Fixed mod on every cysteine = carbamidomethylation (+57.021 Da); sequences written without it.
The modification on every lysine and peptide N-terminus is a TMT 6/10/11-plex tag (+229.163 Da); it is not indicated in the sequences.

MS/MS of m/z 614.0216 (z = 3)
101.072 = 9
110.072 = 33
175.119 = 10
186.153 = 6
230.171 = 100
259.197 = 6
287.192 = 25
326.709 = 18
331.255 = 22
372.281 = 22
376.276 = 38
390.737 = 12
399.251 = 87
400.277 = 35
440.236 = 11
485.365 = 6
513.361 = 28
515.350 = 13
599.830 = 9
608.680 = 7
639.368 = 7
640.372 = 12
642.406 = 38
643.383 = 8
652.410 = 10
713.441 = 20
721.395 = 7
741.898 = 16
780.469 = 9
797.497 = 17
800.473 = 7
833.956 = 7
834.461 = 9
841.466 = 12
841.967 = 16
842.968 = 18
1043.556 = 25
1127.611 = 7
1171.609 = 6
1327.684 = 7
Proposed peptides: {"GLLEASQDGAHRK": "99%"}
Modified residues: only the fixed ones | Molecular formula: C73[13C]8H136N22[15N]2O24 | Theoretical neutral mass: 1839.0368 Da | Share of listed intensity explained: 78% | Bonds covered: 9 of 12 | Protein match: Protein-cysteine N-palmitoyltransferase HHAT-like protein (Hhatl, Q9D1G3)
Marked peaks: 101.072 is imm(Q) | 110.072 is imm(H) | 230.171 is tag ion | 259.197 is a1+ | 287.192 is b1+ | 326.709 is y3-NH3++ | 372.281 is a2+ | 376.276 is y1+ | 390.737 is y5-NH3++ | 399.251 is y5++ | 400.277 is b2+ | 485.365 is a3+ | 513.361 is b3+ | 515.350 is y2-NH3+ | 599.830 is y9++ | 642.406 is b4+ | 652.410 is y3-NH3+ | 713.441 is b5+ | 780.469 is y5-NH3+ | 797.497 is y5+ | 800.473 is b6+ | 1043.556 is b8+ | 1127.611 is y8+ | 1171.609 is b10+ | 1327.684 is y10+

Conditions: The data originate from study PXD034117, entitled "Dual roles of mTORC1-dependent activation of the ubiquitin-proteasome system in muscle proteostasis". Sample species: Mus musculus. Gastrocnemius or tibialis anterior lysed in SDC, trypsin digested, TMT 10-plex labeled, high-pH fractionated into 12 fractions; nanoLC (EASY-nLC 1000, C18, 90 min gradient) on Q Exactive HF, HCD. Sample conditions: material: skeletal muscle. For digestion, trypsin was used. Spectra were acquired on Q Exactive HF.